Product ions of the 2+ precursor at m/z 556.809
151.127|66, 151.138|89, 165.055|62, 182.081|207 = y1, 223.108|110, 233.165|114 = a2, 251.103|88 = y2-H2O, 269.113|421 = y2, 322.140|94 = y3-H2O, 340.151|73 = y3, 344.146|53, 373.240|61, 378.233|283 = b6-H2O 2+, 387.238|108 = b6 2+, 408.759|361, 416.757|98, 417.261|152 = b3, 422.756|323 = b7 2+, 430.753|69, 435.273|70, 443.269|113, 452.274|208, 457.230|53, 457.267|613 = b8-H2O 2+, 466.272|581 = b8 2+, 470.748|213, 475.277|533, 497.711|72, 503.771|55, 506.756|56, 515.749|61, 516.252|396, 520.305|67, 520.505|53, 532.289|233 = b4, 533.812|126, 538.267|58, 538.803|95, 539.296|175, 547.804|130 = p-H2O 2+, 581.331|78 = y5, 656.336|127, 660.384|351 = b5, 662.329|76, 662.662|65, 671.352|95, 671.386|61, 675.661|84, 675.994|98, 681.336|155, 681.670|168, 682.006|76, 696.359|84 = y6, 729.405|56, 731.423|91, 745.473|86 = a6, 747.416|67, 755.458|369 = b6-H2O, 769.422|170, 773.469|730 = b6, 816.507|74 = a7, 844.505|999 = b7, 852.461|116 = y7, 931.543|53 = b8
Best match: FLRDKIASY
Estimated probability: 0.99
Modified residues: none | Explained intensity: 57% | Bond coverage: 7 of 8 | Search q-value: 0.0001 | Species: Homo sapiens | Neutral mass: 1111.603 Da | Order not shown by the fragments: F1-L2

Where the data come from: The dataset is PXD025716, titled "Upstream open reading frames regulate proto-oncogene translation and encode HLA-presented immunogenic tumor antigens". The sample was prepared from Homo sapiens. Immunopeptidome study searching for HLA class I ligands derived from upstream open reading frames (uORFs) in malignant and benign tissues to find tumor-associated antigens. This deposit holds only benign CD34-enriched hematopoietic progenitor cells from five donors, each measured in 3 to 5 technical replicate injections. HLA class I immunoaffinity purification with pan-HLA antibody W6/32 from CD34-enriched progenitor cells; peptides separated on 25 cm PepMap nano-LC column, 90 min gradient, Orbitrap Fusion Lumos, data-dependent top-speed CID, m/z 400–650. Sample conditions: material: CD34-enriched hematopoietic progenitor cells from mobilized blood; clinical group: benign (no hematological malignancy); extract: HLA class I peptides (W6/32 immunoaffinity); method: nano-LC-MS/MS, Orbitrap Fusion Lumos, CID, positive. No enzymatic digestion preceded the measurement of these peptides. Fragmentation method: CID.